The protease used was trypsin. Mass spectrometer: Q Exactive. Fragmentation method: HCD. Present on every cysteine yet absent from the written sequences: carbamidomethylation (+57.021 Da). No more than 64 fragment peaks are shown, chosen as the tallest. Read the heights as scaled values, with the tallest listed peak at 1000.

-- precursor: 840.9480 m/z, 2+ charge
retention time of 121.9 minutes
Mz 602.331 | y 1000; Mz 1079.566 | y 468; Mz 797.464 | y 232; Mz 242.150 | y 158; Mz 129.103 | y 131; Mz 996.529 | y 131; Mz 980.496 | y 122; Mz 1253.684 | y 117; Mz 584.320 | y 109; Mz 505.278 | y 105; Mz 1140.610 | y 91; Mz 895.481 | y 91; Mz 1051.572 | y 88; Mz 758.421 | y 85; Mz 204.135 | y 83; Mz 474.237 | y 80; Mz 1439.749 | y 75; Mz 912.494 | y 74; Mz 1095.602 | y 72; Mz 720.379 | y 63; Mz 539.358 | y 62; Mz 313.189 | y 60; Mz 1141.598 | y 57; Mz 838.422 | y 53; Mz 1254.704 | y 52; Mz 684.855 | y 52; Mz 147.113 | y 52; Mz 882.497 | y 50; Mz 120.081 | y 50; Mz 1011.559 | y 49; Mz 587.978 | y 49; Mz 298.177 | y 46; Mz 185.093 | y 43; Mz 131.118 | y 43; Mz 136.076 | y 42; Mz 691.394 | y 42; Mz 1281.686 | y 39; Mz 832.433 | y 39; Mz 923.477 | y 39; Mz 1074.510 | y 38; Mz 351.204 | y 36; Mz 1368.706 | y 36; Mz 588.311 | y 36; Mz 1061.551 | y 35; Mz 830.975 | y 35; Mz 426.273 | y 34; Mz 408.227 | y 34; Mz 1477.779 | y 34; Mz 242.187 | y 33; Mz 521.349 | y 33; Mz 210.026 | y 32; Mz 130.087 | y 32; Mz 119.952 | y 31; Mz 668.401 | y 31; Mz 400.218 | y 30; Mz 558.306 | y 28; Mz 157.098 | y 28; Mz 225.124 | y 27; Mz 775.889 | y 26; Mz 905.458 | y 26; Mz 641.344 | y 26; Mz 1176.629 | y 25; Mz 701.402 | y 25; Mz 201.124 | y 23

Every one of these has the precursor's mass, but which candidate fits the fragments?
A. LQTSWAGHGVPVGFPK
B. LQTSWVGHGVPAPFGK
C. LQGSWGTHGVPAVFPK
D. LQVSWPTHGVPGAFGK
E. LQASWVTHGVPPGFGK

Select E (LQASWVTHGVPPGFGK).

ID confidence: high
Fragment ions: 147.113 y1, 204.135 y2, 351.204 y3, 408.227 y4, 505.278 y5, 602.331 y6, 701.402 y7, 758.421 y8, 895.481 y9, 996.529 y10, 1095.602 y11, 1281.686 y12, 641.344 y12 2+, 1368.706 y13, 684.855 y13 2+, 1439.749 y14, 720.379 y14 2+, 242.150 b2, 313.189 b3, 400.218 b4, 923.477 b8, 980.496 b9, 1079.566 b10, 1176.629 b11, 1477.779 b14, 129.103 y1-H2O, 130.087 y1-NH3, 775.889 y15-NH3 2+, 225.124 b2-NH3, 905.458 b8-H2O, 1061.551 b10-H2O, 1051.572 a10, 832.433 p-NH3 2+, 157.098 internal-GV, 201.124 internal-VT, 474.237 internal-SWVT, 120.081 imm. F